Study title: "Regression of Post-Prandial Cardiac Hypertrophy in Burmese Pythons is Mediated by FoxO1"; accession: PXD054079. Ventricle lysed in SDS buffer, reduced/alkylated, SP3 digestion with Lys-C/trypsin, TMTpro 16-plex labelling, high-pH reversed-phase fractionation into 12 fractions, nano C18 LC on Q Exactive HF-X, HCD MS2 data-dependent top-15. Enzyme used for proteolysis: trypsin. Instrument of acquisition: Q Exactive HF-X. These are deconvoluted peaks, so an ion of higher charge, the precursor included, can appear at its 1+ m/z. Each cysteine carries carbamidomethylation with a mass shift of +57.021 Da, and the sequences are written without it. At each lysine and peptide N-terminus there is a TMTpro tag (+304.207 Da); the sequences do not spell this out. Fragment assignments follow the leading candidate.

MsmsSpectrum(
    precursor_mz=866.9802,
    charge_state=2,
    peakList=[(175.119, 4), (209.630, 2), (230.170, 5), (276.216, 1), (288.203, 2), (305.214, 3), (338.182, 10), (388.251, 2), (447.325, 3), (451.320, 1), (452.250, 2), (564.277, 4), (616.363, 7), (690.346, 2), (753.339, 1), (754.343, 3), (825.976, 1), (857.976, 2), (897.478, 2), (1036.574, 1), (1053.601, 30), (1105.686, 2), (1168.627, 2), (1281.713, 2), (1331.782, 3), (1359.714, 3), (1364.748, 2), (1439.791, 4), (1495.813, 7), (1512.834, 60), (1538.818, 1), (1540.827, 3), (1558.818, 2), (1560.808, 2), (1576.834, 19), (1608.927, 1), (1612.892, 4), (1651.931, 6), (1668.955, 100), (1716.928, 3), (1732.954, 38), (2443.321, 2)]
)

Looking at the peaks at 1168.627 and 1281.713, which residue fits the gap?
The residue mass of leucine or isoleucine (L/I) is 113.084, which matches the gap of 113.086.

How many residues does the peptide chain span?
9 residues in total.

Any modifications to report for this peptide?
Yes, oxidation on M1.

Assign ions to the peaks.
175.119 is y1 | 305.214 is intact tag | 338.182 is y2 | 452.250 is b1 | 564.277 is y4 | 616.363 is b3-CH4SO | 857.976 is prec-H2O++ | 1036.574 is y6-NH3 | 1053.601 is y6 | 1105.686 is b5-CH4SO | 1168.627 is y7 | 1281.713 is y8 | 1331.782 is b7-CH4SO | 1540.827 is b8-H2O | 1732.954 is prec

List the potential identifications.
M[+15.9949]IDGKPEYR
Assignment confidence: 99%

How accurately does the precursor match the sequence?
Theoretical m/z 866.9810; mass error -0.9 ppm.

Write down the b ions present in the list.
b1.

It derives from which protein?
Mitochondrial 2-oxoglutarate/malate carrier protein (SLC25A11, A0A9F2RBH9), residues 68 to 76.

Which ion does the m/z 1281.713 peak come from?
The signal at m/z 1281.713 corresponds to y8, namely the last 8 residues (IDGKPEYR), charge 1+.